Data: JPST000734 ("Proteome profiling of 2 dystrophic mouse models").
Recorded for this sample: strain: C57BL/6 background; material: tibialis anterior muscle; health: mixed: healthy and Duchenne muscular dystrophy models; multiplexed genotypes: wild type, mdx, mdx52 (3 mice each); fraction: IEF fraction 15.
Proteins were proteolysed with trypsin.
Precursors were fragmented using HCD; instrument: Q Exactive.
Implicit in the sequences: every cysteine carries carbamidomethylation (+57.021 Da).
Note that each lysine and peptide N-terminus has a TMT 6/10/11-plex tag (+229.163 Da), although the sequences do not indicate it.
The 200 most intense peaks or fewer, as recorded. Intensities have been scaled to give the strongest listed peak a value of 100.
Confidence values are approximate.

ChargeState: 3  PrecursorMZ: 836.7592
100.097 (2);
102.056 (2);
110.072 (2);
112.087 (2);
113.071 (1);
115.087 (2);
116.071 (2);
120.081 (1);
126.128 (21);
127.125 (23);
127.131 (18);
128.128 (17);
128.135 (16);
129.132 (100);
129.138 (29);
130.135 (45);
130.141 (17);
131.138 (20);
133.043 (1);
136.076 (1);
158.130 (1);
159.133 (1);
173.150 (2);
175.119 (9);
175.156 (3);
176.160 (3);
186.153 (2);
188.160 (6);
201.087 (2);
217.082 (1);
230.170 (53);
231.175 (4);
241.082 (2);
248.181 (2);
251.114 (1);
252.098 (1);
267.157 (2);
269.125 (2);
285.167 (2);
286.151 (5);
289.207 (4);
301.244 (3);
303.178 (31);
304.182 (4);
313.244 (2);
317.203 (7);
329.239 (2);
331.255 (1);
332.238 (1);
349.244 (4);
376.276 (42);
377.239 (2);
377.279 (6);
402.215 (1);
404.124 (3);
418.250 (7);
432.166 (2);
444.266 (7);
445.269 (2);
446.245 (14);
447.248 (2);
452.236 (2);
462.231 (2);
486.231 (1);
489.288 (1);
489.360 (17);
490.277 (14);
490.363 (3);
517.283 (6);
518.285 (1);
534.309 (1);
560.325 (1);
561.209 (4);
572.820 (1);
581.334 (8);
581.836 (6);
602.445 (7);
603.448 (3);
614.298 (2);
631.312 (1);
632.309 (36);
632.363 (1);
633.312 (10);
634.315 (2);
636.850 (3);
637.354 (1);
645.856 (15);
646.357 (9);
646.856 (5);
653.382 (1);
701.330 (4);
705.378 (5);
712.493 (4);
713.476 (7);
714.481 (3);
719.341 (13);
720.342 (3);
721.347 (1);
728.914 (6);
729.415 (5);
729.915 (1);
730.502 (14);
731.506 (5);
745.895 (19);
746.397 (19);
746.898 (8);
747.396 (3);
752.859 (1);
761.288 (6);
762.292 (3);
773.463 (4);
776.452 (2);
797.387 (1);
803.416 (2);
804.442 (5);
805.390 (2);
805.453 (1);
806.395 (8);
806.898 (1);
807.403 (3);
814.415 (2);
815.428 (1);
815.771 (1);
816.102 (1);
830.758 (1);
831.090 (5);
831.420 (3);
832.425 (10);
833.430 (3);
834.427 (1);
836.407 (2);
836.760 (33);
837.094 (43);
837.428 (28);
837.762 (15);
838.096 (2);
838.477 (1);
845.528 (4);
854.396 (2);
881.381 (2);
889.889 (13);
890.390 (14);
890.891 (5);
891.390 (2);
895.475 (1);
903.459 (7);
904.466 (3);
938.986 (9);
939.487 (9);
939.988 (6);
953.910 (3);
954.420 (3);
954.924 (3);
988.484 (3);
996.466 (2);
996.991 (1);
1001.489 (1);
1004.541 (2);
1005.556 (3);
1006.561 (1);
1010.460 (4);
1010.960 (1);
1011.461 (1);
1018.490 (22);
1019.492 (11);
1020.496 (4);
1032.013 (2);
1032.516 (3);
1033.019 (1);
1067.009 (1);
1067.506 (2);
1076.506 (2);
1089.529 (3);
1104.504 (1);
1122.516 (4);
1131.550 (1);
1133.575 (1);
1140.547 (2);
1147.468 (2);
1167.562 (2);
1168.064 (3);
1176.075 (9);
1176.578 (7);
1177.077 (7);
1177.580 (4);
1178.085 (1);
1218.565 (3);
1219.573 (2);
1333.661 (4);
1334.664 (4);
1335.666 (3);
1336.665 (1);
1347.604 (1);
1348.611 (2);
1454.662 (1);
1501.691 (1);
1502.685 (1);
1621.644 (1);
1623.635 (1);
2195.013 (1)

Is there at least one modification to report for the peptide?
Modifications to report: none.

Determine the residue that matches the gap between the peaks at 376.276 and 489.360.
Peak-to-peak difference 113.084; matches leucine or isoleucine (L/I), residue mass 113.084.

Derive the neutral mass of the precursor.
Evaluating 3 × (m/z − 1.00728) gives 2507.256 Da.

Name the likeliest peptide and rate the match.
SEADSLADAEERCDQLIK
P(correct): 0.99

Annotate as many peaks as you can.
imm E 102.06; imm R-NH3 112.09; reporter ion 126.13; reporter ion 127.13; reporter ion 127.13; reporter ion 128.13; reporter ion 128.14; reporter ion 129.13; reporter ion 129.14; reporter ion 130.14; reporter ion 130.14; reporter ion 131.14; imm C(cam) 133.04; EA internal 201.09; cleaved tag 230.17; cleaved tag iso1 231.18; ER internal 286.15; a1 289.21; b1 317.20; y1 376.28; y1 iso1 377.28; CDQ internal 404.12; a2 418.25; RCD internal 432.17; b2 446.25; b2 iso1 447.25; AEER internal 486.23; a3 489.29; y2 489.36; y2 iso1 490.36; b3 517.28; b3 iso1 518.29; ERCD internal 561.21; y7-NH3 2+ 572.82; y7 2+ 581.33; y7 2+ iso1 581.84; y3 602.45; y3 iso1 603.45; b4-H2O 614.30; b4 632.31; b4 iso1 633.31; b4 iso2 634.32; y8-H2O 2+ 636.85; y8-H2O 2+ iso1 637.35; y8 2+ 645.86; y8 2+ iso1 646.36; y8 2+ iso2 646.86; b5-H2O 701.33; y4-H2O 712.49; y4-NH3 713.48; y4-NH3 iso1 714.48; b5 719.34; b5 iso1 720.34; b5 iso2 721.35; y4 730.50; y4 iso1 731.51; y10 2+ 745.90; y10 2+ iso1 746.40; y10 2+ iso2 746.90; y10 2+ iso3 747.40; y11 2+ 803.42; b6-H2O 814.42; parent-H2O 3+ 830.76; parent-NH3 3+ 831.09; parent-NH3 3+ iso1 831.42; b6 832.43; b6 iso1 833.43; b6 iso2 834.43; parent 3+ 836.76; parent 3+ iso1 837.09; parent 3+ iso2 837.43; parent 3+ iso3 837.76; y5 845.53; b14-NH3 2+ 881.38; b14 2+ 889.89; b14 2+ iso1 890.39; b14 2+ iso2 890.89; b14 2+ iso3 891.39; y13 2+ 895.48; b7 903.46; b7 iso1 904.47; y14 2+ 938.99; y14 2+ iso1 939.49; y14 2+ iso2 939.99; b15 2+ 953.91; y6 1005.56; y6 iso1 1006.56; b16 2+ 1010.46; b16 2+ iso1 1010.96; b16 2+ iso2 1011.46; b8 1018.49; b8 iso1 1019.49; b8 iso2 1020.50; y16 2+ 1032.01; y16 2+ iso1 1032.52; y16 2+ iso2 1033.02; b17 2+ 1067.01; b17 2+ iso1 1067.51; b9 1089.53; b10 1218.57; b10 iso1 1219.57; b11 1347.60

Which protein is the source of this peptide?
Myosin-1 (Myh1, Q5SX40), residues 900 to 917.